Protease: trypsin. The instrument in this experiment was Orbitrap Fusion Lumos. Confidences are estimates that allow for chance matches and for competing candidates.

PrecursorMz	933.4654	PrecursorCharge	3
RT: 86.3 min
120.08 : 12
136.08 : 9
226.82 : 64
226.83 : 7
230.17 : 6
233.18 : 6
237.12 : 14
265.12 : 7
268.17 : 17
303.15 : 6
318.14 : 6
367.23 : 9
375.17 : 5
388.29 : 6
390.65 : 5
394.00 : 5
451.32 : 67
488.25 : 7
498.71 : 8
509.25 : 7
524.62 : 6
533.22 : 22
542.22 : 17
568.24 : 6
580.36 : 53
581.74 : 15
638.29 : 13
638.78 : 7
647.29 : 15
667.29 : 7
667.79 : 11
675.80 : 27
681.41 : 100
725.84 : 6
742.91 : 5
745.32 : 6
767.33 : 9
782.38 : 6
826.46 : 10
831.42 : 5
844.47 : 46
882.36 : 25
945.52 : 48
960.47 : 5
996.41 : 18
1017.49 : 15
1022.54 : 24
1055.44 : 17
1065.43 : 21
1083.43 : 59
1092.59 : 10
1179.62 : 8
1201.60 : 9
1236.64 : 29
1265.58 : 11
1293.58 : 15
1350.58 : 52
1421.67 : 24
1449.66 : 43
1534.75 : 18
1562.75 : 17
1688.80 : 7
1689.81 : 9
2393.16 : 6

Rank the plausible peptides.
YRYEQDNNPLGVIGSFTYTEK(+304.21) - 99%

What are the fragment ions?
* 451.32 = y1 +K(+304.21)
* 580.36 = y2 +E
* 681.41 = y3 +T
* 844.47 = y4 +Y
* 945.52 = y5 +T
* 1092.59 = y6 +F
* 1179.62 = y7 +S
* 1236.64 = y8 +G
* 1083.43 = b8
* 542.22 = b8^2
* 1293.58 = b10 +PL
* 647.29 = b10^2
* 1350.58 = b11 +G
* 675.80 = b11^2
* 1449.66 = b12 +V
* 1562.75 = b13 +I
* 826.46 = y4-H2O
* 303.15 = b2-NH3
* 1065.43 = b8-H2O
* 533.22 = b8-H2O^2
* 581.74 = b9-H2O^2
* 638.29 = b10-H2O^2
* 638.78 = b10-NH3^2
* 667.29 = b11-NH3^2
* 1688.80 = b15-H2O
* 1689.81 = b15-NH3
* 1265.58 = a10
* 1421.67 = a12
* 1534.75 = a13
* 237.12 = internal TY-CO
* 265.12 = internal TY
* 268.17 = internal PLG
* 367.23 = internal PLGV
* 120.08 = imm F
* 136.08 = imm Y
* 667.79 = b11-NH3^2 isotope

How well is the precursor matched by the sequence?
We calculate m/z 933.4701, so the error is -5.0 ppm.

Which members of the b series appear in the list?
b8, b10, b11, b12 and b13.

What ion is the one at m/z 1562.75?
The m/z 1562.75 peak is b13, meaning the first 13 residues (YRYEQDNNPLGVI), charge 1+.